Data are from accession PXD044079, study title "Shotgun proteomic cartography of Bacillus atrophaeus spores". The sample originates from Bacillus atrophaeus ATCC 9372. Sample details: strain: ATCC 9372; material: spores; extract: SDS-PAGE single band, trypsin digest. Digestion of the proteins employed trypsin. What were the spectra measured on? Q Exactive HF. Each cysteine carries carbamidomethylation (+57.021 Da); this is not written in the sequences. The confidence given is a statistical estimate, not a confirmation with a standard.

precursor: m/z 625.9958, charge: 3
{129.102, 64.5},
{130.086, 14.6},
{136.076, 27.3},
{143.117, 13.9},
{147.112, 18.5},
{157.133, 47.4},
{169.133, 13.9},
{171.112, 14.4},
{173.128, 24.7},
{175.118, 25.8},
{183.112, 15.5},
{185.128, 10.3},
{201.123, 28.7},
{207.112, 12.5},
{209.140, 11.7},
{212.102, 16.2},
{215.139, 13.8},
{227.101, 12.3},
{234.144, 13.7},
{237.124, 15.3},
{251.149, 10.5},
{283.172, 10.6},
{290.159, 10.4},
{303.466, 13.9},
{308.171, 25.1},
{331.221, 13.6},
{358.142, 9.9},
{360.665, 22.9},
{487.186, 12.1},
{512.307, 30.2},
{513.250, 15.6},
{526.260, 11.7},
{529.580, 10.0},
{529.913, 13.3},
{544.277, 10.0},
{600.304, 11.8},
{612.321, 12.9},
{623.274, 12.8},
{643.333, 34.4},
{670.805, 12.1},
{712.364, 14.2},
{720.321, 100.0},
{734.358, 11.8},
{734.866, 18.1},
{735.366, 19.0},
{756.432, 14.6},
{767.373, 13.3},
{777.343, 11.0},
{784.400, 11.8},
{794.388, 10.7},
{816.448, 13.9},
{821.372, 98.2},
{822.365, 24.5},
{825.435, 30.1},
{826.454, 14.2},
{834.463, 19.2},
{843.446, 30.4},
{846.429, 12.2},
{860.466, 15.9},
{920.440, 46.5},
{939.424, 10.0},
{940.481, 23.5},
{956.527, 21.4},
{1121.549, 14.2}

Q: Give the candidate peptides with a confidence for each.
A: AGKEGTVISLVTPMEESK (prob. 0.99)

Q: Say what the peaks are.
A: 129.102 is y1-H2O; 130.086 is y1-NH3; 147.112 is y1; 234.144 is y2; 358.142 is internal-PME; 360.665 is y6++; 487.186 is internal-PMEE; 526.260 is b6-H2O; 544.277 is b6; 623.274 is y5; 643.333 is b7; 720.321 is y6; 756.432 is b8; 821.372 is y7; 825.435 is b9-H2O; 843.446 is b9; 920.440 is y8; 956.527 is b10

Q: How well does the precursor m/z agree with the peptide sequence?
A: m/z calculated: 625.9959. Resulting error: -0.2 ppm.

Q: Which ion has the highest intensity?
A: Peak m/z 720.321 -> y6: the last 6 residues (PMEESK), charge 1+.

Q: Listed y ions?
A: y1, y2, y5, y6, y7 and y8.